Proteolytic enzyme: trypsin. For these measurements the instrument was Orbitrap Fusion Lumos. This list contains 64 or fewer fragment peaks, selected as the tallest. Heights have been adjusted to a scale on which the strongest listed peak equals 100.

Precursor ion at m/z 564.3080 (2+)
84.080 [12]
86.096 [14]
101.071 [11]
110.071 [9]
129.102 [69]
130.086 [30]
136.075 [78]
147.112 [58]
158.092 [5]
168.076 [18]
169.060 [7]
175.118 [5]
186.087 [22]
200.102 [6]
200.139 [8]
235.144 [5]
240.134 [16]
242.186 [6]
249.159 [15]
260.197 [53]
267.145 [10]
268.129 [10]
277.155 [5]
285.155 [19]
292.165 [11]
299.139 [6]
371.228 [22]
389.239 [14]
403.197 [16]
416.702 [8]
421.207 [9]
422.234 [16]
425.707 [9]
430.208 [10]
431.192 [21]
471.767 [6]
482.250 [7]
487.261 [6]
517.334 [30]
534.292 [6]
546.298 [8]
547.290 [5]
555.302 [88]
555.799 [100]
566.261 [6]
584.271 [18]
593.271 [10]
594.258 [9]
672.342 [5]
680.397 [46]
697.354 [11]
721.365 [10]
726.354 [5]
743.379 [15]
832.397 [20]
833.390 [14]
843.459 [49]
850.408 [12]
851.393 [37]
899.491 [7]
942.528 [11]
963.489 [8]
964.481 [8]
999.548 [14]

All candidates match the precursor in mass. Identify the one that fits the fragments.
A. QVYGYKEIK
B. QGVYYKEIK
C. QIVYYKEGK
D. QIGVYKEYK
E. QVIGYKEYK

B, QGVYYKEIK. For the b and y ions, the match counts are 6 for A, 12 for B, 2 for C, 2 for D and 2 for E.

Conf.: very strong, 99%
What each peak is: imm K-NH3 (84.080); imm L/I (86.096); a1 (101.071); y1-H2O (129.102); y1-NH3 (130.086); imm Y (136.075); y1 (147.112); a2 (158.092); b2-H2O (168.076); b2-NH3 (169.060); b2 (186.087); y2-H2O (242.186); y2 (260.197); b3-H2O (267.145); b3-NH3 (268.129); b3 (285.155); internal YK (292.165); y3-H2O (371.228); y3 (389.239); internal YKE-H2O (403.197); internal YKE (421.207); y6^2 (422.234); b7-H2O^2 (425.707); b4-H2O (430.208); b4-NH3 (431.192); y7^2 (471.767); b8-H2O^2 (482.250); y4 (517.334); internal YKEI (534.292); parent-H2O^2 (555.302); parent-NH3^2 (555.799); internal YYKE (584.271); b5-H2O (593.271); b5-NH3 (594.258); y5 (680.397); b6-H2O (721.365); y6 (843.459); b7-H2O (850.408); b7-NH3 (851.393); y7 (942.528); b8-H2O (963.489); b8-NH3 (964.481); y8 (999.548)